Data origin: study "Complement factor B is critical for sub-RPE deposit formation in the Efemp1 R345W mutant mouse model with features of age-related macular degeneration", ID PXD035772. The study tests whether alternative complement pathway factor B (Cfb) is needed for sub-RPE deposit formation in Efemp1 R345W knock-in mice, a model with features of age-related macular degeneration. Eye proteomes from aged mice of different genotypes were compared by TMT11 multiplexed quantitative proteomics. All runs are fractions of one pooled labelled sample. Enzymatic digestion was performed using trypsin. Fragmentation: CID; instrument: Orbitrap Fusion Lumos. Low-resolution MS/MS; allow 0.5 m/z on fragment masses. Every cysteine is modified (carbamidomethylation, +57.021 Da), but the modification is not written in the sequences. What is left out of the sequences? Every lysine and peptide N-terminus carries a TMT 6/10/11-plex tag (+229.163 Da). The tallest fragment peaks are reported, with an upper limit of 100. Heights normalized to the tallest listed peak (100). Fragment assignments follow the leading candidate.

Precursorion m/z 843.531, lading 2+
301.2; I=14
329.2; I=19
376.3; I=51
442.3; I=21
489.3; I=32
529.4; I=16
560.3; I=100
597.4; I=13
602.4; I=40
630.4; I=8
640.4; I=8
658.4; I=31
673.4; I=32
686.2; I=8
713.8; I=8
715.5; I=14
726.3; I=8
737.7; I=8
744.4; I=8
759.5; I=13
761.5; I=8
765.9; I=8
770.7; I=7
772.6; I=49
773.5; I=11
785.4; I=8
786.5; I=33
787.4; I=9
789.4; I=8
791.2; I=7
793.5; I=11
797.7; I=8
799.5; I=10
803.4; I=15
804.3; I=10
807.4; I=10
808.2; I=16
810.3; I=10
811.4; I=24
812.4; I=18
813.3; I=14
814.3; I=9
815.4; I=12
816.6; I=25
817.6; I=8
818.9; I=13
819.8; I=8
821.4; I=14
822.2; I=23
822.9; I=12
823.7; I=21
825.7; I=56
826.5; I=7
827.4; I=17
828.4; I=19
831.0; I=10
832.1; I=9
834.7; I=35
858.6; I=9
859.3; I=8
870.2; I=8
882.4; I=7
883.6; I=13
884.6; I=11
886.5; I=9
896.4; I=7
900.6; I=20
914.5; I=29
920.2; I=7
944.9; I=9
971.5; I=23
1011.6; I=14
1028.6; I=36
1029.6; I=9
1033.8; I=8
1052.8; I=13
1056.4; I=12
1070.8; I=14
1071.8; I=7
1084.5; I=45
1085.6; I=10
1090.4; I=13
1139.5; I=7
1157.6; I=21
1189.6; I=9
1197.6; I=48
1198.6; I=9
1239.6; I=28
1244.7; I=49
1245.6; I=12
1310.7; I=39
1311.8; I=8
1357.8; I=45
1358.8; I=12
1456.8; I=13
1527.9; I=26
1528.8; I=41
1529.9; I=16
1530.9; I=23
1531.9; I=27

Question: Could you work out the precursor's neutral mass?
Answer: 1685.047 Da. Working: subtract the proton mass 1.00728 from the m/z, then multiply by 2.

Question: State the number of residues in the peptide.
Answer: Number of residues: 11.

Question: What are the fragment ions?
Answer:
376.3: y1
1244.7: y9
772.6: y5
1197.6: b9
1357.8: y10
1084.5: b8
602.4: y3
1310.7: b10
1028.6: y7
834.7: precursor-H2O(2+)
786.5: b5
489.3: y2
658.4: b4
914.5: b6
971.5: b7
442.3: b2
1157.6: y8
900.6: y6
329.2: b1
529.4: b3
301.2: a1
715.5: y4
883.6: y6-NH3
1245.6: y9 iso1
1358.8: y10 iso1
773.5: y5 iso1
1085.6: b8 iso1
1029.6: y7 iso1
1198.6: b9 iso1
787.4: b5 iso1
886.5: a6
1311.8: b10 iso1
640.4: b4-H2O
630.4: a4
896.4: b6-H2O

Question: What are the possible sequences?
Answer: VLSEQQGLLLK
Confidence: 99%
Other possibilities: none found

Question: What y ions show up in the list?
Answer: y1, y2, y3, y4, y5, y6, y7, y8, y9 and y10.

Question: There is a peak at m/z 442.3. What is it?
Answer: Identity of m/z 442.3: b2 - the first 2 residues (VL), charge 1+.

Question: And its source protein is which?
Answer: Major vault protein (Mvp, Q9EQK5), residues 325 to 335.

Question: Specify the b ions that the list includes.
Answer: b1, b2, b3, b4, b5, b6, b7, b8, b9 and b10.